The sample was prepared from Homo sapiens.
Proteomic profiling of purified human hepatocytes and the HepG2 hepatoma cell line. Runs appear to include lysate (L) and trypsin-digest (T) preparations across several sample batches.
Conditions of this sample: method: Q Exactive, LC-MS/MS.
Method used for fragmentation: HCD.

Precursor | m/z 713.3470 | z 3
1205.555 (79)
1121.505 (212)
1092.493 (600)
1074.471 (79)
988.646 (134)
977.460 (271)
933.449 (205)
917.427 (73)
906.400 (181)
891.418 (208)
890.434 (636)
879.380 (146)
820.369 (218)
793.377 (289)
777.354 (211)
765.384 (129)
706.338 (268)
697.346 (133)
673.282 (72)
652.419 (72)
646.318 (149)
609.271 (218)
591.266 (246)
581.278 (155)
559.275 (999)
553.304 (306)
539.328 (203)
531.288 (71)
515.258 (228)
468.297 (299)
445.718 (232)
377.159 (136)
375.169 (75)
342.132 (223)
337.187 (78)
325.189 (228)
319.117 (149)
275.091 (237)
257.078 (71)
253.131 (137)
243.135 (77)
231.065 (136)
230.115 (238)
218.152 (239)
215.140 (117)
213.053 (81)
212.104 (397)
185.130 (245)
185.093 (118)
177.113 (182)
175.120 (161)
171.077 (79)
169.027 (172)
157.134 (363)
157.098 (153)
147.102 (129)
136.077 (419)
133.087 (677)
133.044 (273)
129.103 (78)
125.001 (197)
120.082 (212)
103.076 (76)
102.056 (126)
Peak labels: 102.056 imm(E), 120.082 imm(F), 129.103 y1-H2O, 133.044 imm(C(cam)), 136.077 imm(Y), 157.098 int. SP-CO, 157.134 a2, 185.093 int. SP, 185.130 b2, 212.104 int. PN, 218.152 y2, 325.189 int. PNL, 342.132 int. PED, 375.169 int. LC[Carbamidomethyl]T, 445.718 y8^2+, 553.304 int. PNLLD, 559.275 y5, 581.278 a5, 591.266 b5-H2O, 609.271 b5, 673.282 int. PSFPED, 706.338 y6, 765.384 y14^2+, 793.377 y7, 820.369 b7, 890.434 y8, 933.449 b8, 977.460 y9, 1074.471 y10-H2O, 1092.493 y10, 1205.555 y11
Rank 1: ALC[Carbamidomethyl]TYPNLLDSPSFPEDAK
Conf.: very high, 99%
PTMs: carbamidomethylation on C3 | Matched intensity: 60%